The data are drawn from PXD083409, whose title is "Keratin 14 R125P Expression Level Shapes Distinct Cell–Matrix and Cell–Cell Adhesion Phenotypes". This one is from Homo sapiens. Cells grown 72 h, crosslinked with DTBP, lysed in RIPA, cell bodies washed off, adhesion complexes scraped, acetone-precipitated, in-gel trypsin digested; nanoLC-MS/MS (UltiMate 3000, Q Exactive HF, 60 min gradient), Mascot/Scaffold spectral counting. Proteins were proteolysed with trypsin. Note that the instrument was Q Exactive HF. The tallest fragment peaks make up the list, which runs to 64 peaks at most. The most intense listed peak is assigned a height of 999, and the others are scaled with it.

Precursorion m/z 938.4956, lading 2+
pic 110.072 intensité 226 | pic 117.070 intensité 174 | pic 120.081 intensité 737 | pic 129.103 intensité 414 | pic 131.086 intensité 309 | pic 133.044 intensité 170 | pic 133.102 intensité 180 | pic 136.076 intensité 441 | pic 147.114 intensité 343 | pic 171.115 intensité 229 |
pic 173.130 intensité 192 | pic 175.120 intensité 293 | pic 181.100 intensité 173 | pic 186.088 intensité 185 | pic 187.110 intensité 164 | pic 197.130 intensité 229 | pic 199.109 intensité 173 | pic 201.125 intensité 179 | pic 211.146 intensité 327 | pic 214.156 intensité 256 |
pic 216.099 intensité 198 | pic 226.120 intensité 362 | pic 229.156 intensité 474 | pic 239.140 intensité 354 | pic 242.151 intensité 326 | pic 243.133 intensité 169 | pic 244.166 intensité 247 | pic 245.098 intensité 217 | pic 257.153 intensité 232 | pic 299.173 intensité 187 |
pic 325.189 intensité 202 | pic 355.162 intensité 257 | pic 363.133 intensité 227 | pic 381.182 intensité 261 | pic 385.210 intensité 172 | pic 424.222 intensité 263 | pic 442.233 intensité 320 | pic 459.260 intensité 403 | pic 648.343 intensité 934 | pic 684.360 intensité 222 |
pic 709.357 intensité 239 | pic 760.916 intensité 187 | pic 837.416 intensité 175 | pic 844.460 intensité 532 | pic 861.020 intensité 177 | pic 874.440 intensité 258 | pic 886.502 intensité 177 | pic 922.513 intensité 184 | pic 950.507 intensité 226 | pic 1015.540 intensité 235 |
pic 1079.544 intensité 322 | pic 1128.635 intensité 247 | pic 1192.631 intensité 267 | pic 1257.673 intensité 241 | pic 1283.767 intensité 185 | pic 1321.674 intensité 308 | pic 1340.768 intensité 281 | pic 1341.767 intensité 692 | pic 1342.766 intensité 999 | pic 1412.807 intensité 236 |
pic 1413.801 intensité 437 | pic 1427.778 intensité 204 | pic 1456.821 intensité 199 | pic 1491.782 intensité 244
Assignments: 147.114 -> y1 +K; 381.182 -> y3 +SM[Oxidation]; 709.357 -> y6 +SQL; 837.416 -> y7 +Q; 950.507 -> y8 +L; 1079.544 -> y9 +E; 1192.631 -> y10 +I; 1321.674 -> y11 +E; 1491.782 -> y13 +GL; 257.153 -> b2 +[Acetyl]-TL; 385.210 -> b3 +Q; 442.233 -> b4 +G; 684.360 -> b6 +LE; 129.103 -> y1-H2O; 886.502 -> y8-CH4SO; 1128.635 -> y10-CH4SO; 1257.673 -> y11-CH4SO; 1427.778 -> y13-CH4SO; 239.140 -> b2-H2O; 424.222 -> b4-H2O; 229.156 -> a2; 299.173 -> int LQG
Putative IDs:
* [Acetyl]-TLQGLEIELQSQLSM[Oxidation]K (prob. 65%)
* [Acetyl]-TIQGLEIELQSQLSM[Oxidation]K (prob. 20%)
Mass alone cannot separate the I and L versions.
Precursor neutral mass: 1874.977 Da